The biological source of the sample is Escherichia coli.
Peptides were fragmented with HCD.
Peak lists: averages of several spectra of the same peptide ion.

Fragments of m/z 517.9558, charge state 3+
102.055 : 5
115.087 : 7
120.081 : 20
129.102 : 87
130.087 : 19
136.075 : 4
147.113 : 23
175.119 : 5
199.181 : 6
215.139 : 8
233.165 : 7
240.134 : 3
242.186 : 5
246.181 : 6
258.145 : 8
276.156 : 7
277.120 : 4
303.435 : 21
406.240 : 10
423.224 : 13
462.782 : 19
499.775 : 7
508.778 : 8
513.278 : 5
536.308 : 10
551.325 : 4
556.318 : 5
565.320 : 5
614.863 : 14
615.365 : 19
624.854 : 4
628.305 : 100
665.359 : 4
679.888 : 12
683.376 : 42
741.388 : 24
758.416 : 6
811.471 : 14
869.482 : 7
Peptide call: LRNEDIKFLFEK - 99%
Modified residues: none; Explained intensity: 78%
Fragment ions:
m/z 102.055: imm. E
m/z 120.081: imm. F
m/z 129.102: y(1)-H2O
m/z 130.087: y(1)-NH3
m/z 147.113: y(1)
m/z 242.186: internal-IK
m/z 258.145: y(2)-H2O
m/z 276.156: y(2)
m/z 277.120: internal-FE
m/z 406.240: y(6)^2+
m/z 423.224: y(3)
m/z 462.782: y(7)^2+
m/z 499.775: b(8)-H2O^2+
m/z 508.778: b(8)^2+
m/z 513.278: b(4)
m/z 536.308: y(4)
m/z 556.318: b(9)-H2O^2+
m/z 565.320: b(9)^2+
m/z 628.305: b(5)
m/z 665.359: y(5)-H2O
m/z 683.376: y(5)
m/z 741.388: b(6)
m/z 811.471: y(6)
m/z 869.482: b(7)